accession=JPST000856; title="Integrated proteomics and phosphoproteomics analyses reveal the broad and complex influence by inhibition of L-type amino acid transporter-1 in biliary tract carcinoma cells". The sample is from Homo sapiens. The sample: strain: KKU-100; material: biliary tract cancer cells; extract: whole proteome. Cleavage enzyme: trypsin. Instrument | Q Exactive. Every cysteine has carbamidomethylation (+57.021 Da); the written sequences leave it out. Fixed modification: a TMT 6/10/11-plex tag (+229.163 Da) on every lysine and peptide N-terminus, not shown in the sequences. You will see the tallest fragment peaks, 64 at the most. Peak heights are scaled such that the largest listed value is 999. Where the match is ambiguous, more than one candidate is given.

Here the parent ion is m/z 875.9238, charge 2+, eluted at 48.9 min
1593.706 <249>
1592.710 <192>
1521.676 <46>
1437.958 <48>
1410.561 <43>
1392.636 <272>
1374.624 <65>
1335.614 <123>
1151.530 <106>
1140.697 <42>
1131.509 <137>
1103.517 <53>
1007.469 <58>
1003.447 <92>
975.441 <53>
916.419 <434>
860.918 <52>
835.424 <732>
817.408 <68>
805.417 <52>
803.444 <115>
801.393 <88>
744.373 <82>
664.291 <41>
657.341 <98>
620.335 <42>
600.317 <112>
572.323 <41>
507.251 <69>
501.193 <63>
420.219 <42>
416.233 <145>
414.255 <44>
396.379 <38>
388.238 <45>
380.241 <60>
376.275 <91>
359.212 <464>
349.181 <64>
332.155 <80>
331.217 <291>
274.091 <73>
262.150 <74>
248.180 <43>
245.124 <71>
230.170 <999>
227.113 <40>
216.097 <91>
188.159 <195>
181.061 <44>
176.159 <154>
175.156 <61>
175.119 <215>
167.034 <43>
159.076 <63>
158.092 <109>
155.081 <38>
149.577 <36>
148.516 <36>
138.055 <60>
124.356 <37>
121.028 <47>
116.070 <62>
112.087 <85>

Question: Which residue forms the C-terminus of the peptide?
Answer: That is arginine (R).

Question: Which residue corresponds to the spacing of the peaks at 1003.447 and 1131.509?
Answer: A difference of 128.062 is observed; it matches glutamine (Q), residue mass 128.059.

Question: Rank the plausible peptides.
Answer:
- EGPSGSGDSQLSASSR (confident, 99%)

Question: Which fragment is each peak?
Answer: 175.119 y1 +R, 262.150 y2 +S, 349.181 y3 +S, 420.219 y4 +A, 507.251 y5 +S, 620.335 y6 +L, 835.424 y8 +SQ, 1007.469 y10 +GD, 1151.530 y12 +GS, 1335.614 y14 +PS, 1392.636 y15 +G, 359.212 b1 +E, 416.233 b2 +G, 600.317 b4 +PS, 657.341 b5 +G, 744.373 b6 +S, 801.393 b7 +G, 916.419 b8 +D, 1003.447 b9 +S, 1131.509 b10 +Q, 158.092 y1-NH3, 245.124 y2-NH3, 332.155 y3-NH3, 817.408 y8-H2O, 1374.624 y15-H2O, 331.217 a1, 388.238 a2, 572.323 a4, 1103.517 a10, 155.081 internal-GP, 159.076 internal-SA, 216.097 internal-SQ, 501.193 internal-PSGSGD, 112.087 Imm-R-NH3, 230.170 whole tag

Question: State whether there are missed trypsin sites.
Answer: No, none.

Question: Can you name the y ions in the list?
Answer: y1, y2, y3, y4, y5, y6, y8, y10, y12, y14 and y15.